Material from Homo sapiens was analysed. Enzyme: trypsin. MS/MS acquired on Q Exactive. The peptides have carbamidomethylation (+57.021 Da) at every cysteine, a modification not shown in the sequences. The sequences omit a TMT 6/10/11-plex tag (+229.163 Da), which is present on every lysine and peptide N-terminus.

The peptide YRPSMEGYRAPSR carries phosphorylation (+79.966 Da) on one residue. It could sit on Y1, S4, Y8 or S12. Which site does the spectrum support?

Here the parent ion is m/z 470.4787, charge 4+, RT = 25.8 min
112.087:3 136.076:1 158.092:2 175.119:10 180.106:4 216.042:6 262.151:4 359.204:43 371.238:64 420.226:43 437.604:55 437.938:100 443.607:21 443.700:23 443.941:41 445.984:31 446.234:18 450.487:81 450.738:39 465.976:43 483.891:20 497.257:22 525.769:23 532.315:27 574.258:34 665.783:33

Modified at Y8: YRPSMEGY[Phospho]RAPSR. The signal assigned to y7^2 at 443.700, b6^2 at 497.257 and b7^2 at 525.769 is compatible with Y8 and not with S4. The signal assigned to y3^2 at 180.106, y3 at 359.204 and b9^3 at 483.891 is compatible with Y8 and not with S12. Checked against y7^2 at 443.700, b7^2 at 525.769 and y11^2 at 665.783: Y8 fits, no fit for Y1.

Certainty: 99%
Labelled peaks:
* 112.087 = R-17 immonium
* 136.076 = Y immonium
* 158.092 = y1-17
* 175.119 = y1
* 180.106 = y3^2
* 216.042 = Y(ph) immonium
* 262.151 = y2
* 359.204 = y3
* 443.700 = y7^2
* 445.984 = prec-98^4
* 446.234 = prec-98^4 13C
* 465.976 = prec-18^4
* 483.891 = b9^3
* 497.257 = b6^2
* 525.769 = b7^2
* 665.783 = y11^2